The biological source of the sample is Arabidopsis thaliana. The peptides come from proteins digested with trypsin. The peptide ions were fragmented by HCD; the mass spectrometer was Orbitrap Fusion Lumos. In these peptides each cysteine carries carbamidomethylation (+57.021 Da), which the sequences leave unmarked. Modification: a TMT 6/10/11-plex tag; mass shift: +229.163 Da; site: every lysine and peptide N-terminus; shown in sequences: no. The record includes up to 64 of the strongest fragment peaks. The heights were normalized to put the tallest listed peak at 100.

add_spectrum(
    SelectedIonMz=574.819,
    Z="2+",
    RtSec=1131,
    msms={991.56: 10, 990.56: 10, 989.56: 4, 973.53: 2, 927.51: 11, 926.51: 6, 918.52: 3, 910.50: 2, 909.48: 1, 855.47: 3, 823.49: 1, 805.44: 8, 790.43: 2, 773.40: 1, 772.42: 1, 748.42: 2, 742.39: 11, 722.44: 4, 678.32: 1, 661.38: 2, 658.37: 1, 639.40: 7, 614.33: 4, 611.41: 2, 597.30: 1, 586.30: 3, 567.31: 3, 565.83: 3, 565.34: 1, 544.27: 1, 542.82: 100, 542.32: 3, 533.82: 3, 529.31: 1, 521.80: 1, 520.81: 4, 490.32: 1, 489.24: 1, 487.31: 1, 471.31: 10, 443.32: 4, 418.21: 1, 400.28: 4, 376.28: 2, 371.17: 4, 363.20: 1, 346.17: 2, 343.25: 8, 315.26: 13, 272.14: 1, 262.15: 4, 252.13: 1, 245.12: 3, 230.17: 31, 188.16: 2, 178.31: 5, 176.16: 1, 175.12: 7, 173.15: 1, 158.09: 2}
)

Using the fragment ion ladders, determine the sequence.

Taking the precursor at m/z 574.819 with its charge of 2+, we get a neutral mass of 1147.623 Da.

y ladder (C-terminus first), start = water + proton (19.018):
y1 175.12: +156.10 = R
y2 262.15: +87.03 = S
y3 363.20: +101.05 = T
y? 678.32: +315.12 = a gap that could be E + W
Going from the last y ion to the whole peptide (MH+): 470.31 = a gap that could be L/I + Q, after taking off the terminal +229.16

We read the b series from the N-terminus, starting from a proton (1.007):
b1 343.25: +342.24 = L/I with the terminal +229.16
b2 400.28: +57.03 = G
b3 471.31: +71.03 = A
b5 639.40: +168.09 = a gap that could be A + P

Between the cleavages of b 639.40 and y 363.20, by the precursor mass: 147.04 = M(+15.99)

Reading, N- to C-terminus: LGA<gap 168.09>M[Oxidation]TSR (unresolved stretches are given as masses). L is written for L/I.

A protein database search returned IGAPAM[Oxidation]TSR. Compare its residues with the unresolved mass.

168.09 = PA (calculated 168.090)
The peptide's calculated mass is 1147.622 Da.

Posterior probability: 0.99
Assignments: 542.82 (parent-64^2); 230.17 (cleaved tag); 315.26 (a1); 742.39 (y8-64); 471.31 (b3); 343.25 (b1); 175.12 (y1); 639.40 (b5); 400.28 (b2); 614.33 (y6-64); 262.15 (y2); 443.32 (a3); 722.44 (b6-64); 245.12 (y2-17); 611.41 (a5); 346.17 (y3-17); 158.09 (y1-17); 823.49 (b7-64); 678.32 (y6); 363.20 (y3)